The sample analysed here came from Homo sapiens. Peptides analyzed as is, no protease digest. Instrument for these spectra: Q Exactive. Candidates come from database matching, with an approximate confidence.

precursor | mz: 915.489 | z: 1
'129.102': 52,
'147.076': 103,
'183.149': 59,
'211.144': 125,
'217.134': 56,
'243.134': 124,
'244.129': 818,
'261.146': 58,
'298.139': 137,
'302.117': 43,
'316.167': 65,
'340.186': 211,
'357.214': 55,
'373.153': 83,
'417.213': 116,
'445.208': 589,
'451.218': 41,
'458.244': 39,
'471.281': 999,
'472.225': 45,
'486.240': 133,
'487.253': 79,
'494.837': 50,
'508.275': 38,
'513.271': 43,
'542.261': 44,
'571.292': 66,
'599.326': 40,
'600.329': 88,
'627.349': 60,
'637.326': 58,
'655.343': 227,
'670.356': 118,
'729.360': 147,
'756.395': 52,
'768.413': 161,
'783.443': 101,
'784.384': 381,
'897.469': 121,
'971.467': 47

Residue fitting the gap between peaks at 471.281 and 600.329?
Observed 129.048, residue mass 129.043, matched to glutamate (E).

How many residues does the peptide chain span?
It contains 8 residues.

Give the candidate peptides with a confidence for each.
{"FPAEPLEL": 0.99}

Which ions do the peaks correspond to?
261.146 → y2
471.281 → y4
600.329 → y5
768.413 → y7
316.167 → b3
445.208 → b4
542.261 → b5
655.343 → b6
784.384 → b7
243.134 → y2-H2O
637.326 → b6-H2O
217.134 → a2
417.213 → a4
627.349 → a6
756.395 → a7
897.469 → precursor-H2O
183.149 → int. PL-CO
211.144 → int. PL
298.139 → int. PAE
340.186 → int. EPL
508.275 → int. PAEPL